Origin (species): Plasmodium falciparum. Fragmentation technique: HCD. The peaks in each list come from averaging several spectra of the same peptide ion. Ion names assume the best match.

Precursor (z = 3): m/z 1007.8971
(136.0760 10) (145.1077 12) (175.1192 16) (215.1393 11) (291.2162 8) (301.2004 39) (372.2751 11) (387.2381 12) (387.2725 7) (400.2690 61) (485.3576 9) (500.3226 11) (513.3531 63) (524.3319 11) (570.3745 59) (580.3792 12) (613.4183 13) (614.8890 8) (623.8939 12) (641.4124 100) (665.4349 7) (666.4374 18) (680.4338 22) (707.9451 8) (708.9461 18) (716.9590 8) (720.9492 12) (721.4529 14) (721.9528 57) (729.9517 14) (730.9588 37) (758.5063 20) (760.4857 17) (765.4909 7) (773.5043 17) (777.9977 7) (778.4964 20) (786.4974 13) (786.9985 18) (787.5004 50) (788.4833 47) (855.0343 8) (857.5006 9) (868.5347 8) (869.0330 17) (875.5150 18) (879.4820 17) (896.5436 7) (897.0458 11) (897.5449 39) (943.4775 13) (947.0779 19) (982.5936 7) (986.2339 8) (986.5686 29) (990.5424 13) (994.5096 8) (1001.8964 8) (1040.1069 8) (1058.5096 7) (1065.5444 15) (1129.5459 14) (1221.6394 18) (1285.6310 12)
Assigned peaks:
175.1192,y1 +R
387.2725,y3 +LV
524.3319,y4 +H
943.4775,y8
1058.5096,y9 +D
1129.5459,y10 +A
1285.6310,y12 +GV
758.5063,b4
580.3792,b6²⁺ +K[+144.1021]E
623.8939,b7²⁺ +S
680.4338,b8²⁺ +L
730.9588,b9²⁺ +T
787.5004,b10²⁺ +L
869.0330,b11²⁺ +Y
897.5449,b12²⁺ +G
947.0779,b13²⁺ +V
982.5936,b14²⁺ +A
1040.1069,b15²⁺ +D
879.4820,y8-CH4SO
994.5096,y9-CH4SO
1065.5444,y10-CH4SO
1221.6394,y12-CH4SO
614.8890,b7-H2O²⁺
721.9528,b9-H2O²⁺
778.4964,b10-H2O²⁺
986.5686,precursor-CH4SO³⁺
1001.8964,precursor-H2O³⁺
773.5043,int. LK[+144.1021]DK[+144.1021]
136.0760,Imm-Y
145.1077,cleaved tag
What it could be:
* [+144.1021]-ILK[+144.1021]DK[+144.1021]ESLTLYGVADGNTM[+15.9949]HLVR	near certain, 99%